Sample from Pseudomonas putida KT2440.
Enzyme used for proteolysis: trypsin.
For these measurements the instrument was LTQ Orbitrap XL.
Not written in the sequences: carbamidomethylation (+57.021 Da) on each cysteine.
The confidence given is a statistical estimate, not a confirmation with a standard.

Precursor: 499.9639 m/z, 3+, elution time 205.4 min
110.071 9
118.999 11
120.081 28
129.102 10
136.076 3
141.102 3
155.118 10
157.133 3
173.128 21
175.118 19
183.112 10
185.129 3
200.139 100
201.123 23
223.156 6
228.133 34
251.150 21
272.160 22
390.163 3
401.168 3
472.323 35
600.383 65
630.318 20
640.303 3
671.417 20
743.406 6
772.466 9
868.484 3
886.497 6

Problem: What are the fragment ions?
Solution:
- a2, 200.14
- y5, 600.38
- y4, 472.32
- b2, 228.13
- int. IS, 201.12
- int. SIA, 272.16
- int. IS-CO, 173.13
- y6, 671.42
- y1, 175.12
- int. IS-H2O, 183.11
- y7, 772.47
- int. IA-CO, 157.13
- int. IA, 185.13

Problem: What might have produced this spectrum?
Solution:
1) NISIALNTAQALLR	confident